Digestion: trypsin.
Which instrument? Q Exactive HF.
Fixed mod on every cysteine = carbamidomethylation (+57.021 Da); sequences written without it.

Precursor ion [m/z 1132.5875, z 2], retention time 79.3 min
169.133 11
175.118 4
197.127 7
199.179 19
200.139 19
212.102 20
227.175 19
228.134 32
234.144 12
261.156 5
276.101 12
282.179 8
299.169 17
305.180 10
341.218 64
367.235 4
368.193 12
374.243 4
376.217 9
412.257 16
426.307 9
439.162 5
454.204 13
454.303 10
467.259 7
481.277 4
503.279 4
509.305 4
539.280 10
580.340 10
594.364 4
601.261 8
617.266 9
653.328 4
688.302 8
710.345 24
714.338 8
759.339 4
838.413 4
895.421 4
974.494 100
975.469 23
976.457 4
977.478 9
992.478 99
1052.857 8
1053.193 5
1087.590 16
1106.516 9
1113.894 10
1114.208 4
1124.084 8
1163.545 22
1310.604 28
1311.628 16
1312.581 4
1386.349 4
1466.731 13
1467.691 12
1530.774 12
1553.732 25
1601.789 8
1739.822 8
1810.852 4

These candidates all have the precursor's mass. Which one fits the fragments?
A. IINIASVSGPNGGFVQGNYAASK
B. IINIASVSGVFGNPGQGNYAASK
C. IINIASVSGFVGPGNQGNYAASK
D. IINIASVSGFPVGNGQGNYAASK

Best fit: B

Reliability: 99%
Interpreted peaks: a2 at 199.18 | int(IN-CO) at 200.14 | int(NP) at 212.10 | b2 at 227.18 | int(IN) at 228.13 | y2 at 234.14 | int(NIA) at 299.17 | y3 at 305.18 | b3 at 341.22 | y4 at 376.22 | int(INIA) at 412.26 | a4 at 426.31 | int(PGQGN) at 454.20 | b4 at 454.30 | y5 at 539.28 | b6-H2O at 594.36 | int(PGQGNY) at 617.27 | y6 at 653.33 | y7 at 710.35 | y8 at 838.41 | y9 at 895.42 | y10-NH3 at 975.47 | y10 at 992.48 | y11 at 1106.52 | prec-NH3(2+) at 1124.08 | y12 at 1163.55 | y13 at 1310.60 | y16 at 1553.73 | y18 at 1739.82 | y19 at 1810.85